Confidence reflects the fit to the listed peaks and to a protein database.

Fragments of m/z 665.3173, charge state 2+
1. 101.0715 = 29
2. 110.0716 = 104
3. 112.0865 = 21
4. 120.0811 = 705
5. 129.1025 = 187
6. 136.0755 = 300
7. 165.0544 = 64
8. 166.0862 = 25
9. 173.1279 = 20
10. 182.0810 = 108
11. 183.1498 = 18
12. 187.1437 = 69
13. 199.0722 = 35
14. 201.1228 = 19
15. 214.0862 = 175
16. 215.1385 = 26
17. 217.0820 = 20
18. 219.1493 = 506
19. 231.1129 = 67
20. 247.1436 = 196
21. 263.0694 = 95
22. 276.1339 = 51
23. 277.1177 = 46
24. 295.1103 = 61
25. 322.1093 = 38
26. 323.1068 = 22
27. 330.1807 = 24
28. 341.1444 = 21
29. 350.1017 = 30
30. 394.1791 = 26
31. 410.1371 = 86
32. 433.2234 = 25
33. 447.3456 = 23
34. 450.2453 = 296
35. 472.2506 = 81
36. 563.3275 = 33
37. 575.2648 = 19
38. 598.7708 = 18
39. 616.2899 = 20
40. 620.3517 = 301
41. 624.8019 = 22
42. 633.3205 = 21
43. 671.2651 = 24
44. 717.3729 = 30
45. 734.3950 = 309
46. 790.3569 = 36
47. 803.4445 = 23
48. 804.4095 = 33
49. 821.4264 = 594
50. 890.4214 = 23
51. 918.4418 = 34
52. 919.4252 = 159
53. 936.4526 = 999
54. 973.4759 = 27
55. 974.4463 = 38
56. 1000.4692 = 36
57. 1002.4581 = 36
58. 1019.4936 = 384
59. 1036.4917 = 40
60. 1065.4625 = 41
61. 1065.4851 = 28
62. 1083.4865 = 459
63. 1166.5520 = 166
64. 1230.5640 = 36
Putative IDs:
1) VFM[Oxidation]DSNGIRQF | 0.99
Chemical formula: C58H88N16O18S
Explained intensity: 76%
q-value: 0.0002
Source protein: Tectonic-3 (TCTN3, Q6NUS6)
Residues: 150-160
Precursor neutral mass: 1328.620 Da
Explained peaks: Q immonium (101.0715) | R-NH3 immonium (112.0865) | F immonium (120.0811) | y1 (166.0862) | a2 (219.1493) | b2 (247.1436) | internal M[Oxidation]D (263.0694) | y2-H2O (276.1339) | y2-NH3 (277.1177) | internal FM[Oxidation] (295.1103) | b3-CH4SO (330.1807) | internal M[Oxidation]DS (350.1017) | b3 (394.1791) | internal FM[Oxidation]D (410.1371) | y3-NH3 (433.2234) | y3 (450.2453) | y4 (563.3275) | y5 (620.3517) | prec-CH4SO 2+ (633.3205) | y6-NH3 (717.3729) | y6 (734.3950) | y7 (821.4264) | y8-H2O (918.4418) | y8-NH3 (919.4252) | y8 (936.4526) | y9-CH4SO (1019.4936) | b9 (1036.4917) | y9-H2O (1065.4851) | y9 (1083.4865) | y10-CH4SO (1166.5520) | y10 (1230.5640)

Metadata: Source organism: Homo sapiens. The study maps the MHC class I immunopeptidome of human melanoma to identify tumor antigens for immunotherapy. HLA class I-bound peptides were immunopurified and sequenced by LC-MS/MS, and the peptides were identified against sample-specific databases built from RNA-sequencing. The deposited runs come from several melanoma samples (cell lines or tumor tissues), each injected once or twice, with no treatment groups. Sample conditions: extract: MHC class I immunoprecipitated peptides. The analysis was done without digesting the sample with a protease. Instrument for these spectra: orbitrap.